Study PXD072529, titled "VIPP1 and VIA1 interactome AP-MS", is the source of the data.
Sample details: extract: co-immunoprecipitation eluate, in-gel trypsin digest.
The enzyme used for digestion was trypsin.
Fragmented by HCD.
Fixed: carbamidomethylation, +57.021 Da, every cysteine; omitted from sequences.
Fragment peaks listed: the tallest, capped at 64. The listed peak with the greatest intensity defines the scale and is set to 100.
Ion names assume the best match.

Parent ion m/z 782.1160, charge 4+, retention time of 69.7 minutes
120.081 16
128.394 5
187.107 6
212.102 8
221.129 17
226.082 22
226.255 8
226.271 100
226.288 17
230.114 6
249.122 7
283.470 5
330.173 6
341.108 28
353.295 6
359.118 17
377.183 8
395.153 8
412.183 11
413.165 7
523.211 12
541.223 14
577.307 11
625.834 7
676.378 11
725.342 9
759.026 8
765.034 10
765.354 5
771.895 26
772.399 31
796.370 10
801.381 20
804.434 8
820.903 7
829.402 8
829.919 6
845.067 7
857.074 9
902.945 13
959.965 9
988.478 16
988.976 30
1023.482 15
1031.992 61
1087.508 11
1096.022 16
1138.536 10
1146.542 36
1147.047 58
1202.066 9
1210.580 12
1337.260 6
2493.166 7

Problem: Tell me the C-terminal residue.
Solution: Arginine (R).

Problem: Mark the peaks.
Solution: 577.307: y5+, 676.378: y6+ +V, 804.434: y7+ +Q, 771.895: y13++, 829.402: y14++ +D, 902.945: y15++ +F, 959.965: y16++ +N, 988.478: y17++ +G, 1031.992: y18++ +S, 1096.022: y19++ +Q, 1146.542: y20++ +T, 1210.580: y21++ +Q, 359.118: b3+ +END, 820.903: y14-NH3++, 1023.482: y18-NH3++, 1087.508: y19-NH3++, 1202.066: y21-NH3++, 226.082: b2-H2O+, 341.108: b3-H2O+, 541.223: b5-H2O+, 212.102: internal QT-H2O, 221.129: internal TF-CO, 230.114: internal QT, 249.122: internal TF, 377.183: internal TFQ, 120.081: immonium F, 772.399: y13++ 13C, 988.976: y17++ 13C, 1147.047: y20++ 13C

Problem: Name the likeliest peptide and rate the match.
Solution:
  ENDVTFQTQSGNFDNRPHSFQVYAPAR, probability 99%

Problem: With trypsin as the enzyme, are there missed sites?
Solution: No, none.